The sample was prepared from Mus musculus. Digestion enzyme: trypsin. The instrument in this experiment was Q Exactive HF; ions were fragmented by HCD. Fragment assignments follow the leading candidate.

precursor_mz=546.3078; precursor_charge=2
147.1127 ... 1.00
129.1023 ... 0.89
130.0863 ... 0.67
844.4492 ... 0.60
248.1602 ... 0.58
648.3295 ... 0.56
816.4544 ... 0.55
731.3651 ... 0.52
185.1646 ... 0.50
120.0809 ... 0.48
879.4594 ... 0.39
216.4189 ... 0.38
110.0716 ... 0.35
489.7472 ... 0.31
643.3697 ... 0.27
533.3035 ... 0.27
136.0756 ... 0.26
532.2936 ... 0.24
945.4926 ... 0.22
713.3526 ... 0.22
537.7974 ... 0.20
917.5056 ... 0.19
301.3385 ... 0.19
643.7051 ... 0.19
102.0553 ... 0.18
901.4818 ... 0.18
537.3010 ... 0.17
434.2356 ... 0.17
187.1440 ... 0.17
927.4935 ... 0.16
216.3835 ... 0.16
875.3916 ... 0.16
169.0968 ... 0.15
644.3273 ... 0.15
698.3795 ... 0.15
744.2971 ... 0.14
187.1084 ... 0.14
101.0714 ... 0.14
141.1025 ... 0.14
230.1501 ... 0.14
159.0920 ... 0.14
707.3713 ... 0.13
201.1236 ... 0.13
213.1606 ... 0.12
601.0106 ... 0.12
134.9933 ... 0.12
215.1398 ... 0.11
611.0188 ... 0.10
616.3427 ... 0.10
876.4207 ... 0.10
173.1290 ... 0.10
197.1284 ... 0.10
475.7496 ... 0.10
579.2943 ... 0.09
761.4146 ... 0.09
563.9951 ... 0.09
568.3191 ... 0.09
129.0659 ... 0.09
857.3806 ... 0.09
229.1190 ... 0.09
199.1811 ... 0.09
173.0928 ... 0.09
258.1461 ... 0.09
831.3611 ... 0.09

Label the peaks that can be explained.
y1-H2O	129.1023
y1-NH3	130.0863
y1	147.1127
immonium W	159.0920
y2-H2O	230.1501
y2	248.1602
precursor-H2O^2	537.3010
precursor-H2O^2 M+1	537.7974
a5	616.3427
b5	644.3273
b6-H2O	713.3526
b6	731.3651
a7	816.4544
b7	844.4492
a8	917.5056
b8-H2O	927.4935
b8	945.4926

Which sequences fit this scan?
- GRWMLSLTK - 99%

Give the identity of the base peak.
That's y1 at m/z 147.1127, in other words the last residue (K), charge 1+.

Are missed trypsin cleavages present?
1 in total, after R2.